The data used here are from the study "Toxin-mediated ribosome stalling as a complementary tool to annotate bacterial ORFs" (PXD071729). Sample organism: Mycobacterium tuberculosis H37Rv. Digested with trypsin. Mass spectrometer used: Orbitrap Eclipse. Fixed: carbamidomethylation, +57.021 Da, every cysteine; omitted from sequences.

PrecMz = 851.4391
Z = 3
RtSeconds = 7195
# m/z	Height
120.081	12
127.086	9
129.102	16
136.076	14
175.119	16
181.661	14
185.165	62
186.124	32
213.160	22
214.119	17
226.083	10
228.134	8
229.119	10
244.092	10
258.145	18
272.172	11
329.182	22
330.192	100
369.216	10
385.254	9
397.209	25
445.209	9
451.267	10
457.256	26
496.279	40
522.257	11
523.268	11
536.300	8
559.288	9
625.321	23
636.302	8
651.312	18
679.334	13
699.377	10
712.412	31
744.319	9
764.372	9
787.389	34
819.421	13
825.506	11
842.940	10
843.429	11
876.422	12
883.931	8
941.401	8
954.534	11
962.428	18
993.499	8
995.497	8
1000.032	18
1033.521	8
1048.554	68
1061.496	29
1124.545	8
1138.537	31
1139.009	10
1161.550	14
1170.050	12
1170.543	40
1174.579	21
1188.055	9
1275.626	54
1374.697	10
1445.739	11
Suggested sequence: NVNEPPEIVDFESEKLPAGQAIR, probability 0.90
Mods: none; Molecular formula: C112H178N30O38; Monoisotopic mass: 2551.2918 Da; Precursor mass error: +1.4 ppm; Explained intensity: 21%; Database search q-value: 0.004; Protein match: Probable fatty-acid-AMP ligase FadD24 (Fatty-acid-AMP synthetase) (Fatty-acid-AMP synthase) (fadD24, O53903); Location: 347-369; Organism: Mycobacterium tuberculosis; Precursor neutral mass: 2551.295 Da
Interpreted peaks: 120.081 immonium F, 175.119 y_1, 186.124 a_2, 214.119 b_2, 651.312 b_6, 712.412 y_7, 825.506 y_8, 876.422 b_8-NH3, 1000.032 y_18^2+, 1033.521 b_19^2+, 1048.554 y_19^2+, 1124.545 b_21-NH3^2+